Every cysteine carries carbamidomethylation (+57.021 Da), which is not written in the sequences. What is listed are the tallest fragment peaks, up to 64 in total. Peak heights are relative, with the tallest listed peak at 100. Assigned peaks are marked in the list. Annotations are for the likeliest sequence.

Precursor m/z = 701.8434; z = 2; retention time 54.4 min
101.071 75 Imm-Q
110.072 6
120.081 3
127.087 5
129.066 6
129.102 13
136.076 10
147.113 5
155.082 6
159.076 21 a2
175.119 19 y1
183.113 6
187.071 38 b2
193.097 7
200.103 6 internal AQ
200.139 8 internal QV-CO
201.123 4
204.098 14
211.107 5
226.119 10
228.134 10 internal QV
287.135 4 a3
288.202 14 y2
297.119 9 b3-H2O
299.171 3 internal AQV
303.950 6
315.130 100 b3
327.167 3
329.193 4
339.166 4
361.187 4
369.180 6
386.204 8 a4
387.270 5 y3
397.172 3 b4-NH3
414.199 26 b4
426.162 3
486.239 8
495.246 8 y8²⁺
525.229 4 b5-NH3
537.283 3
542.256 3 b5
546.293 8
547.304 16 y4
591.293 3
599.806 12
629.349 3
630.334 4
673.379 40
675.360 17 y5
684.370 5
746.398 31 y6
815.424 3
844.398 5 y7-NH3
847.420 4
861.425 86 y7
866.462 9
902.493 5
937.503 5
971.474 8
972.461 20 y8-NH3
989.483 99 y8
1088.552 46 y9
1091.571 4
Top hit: DAQVQN(deam)AQCVLR - 99%
Mods: deamidation on N6
Molecular formula: C56H95N19O21S
Theoretical neutral mass: 1401.6671 Da
Matched intensity: 73%
Cleavages seen: 10 of 11
From protein: Keratin, type I cytoskeletal 20 (Krt20, Q9D312)
Location: 140-151
Species: Mus musculus
Stretches of unproven order: D1-A2

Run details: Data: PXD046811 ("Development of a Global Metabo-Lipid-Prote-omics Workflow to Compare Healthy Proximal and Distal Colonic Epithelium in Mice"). This sample is of Mus musculus origin. The sample: genotype: wild type; health: healthy. enzyme=trypsin. Setup: Q Exactive HF-X, HCD.